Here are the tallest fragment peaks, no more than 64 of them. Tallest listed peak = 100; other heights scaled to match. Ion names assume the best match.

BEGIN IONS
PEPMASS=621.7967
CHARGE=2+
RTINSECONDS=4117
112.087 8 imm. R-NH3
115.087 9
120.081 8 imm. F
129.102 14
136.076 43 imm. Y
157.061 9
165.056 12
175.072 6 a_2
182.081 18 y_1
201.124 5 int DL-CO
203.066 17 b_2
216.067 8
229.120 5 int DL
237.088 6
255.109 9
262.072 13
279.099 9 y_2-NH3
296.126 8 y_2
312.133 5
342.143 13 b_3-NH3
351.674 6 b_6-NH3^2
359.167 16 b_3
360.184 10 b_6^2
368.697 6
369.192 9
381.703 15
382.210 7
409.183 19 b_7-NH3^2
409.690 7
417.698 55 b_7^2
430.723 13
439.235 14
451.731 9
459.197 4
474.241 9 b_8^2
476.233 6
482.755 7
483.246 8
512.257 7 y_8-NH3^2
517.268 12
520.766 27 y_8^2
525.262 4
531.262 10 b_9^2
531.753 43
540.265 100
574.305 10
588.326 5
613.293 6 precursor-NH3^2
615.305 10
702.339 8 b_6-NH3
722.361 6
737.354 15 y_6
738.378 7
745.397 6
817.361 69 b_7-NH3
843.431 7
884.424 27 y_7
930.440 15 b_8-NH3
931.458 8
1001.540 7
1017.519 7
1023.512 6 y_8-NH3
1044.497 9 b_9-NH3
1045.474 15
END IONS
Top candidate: SDRFGRDLNY
Chance of being right: 99%
Calculated monoisotopic mass: 1241.5789 Da
Share of listed intensity explained: 51%
Bond coverage: 7 of 9

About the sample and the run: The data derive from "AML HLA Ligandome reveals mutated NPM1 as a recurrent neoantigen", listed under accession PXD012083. Organism: Homo sapiens. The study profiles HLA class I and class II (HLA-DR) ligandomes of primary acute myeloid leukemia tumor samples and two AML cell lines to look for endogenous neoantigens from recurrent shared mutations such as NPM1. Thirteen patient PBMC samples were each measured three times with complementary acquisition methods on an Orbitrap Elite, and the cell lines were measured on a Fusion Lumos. Sample details: material: peripheral blood mononuclear cells; clinical group: acute myeloid leukemia; extract: HLA-bound peptides (immunoprecipitation). No protease step here; the peptides were measured undigested. Fragment ions were generated by HCD.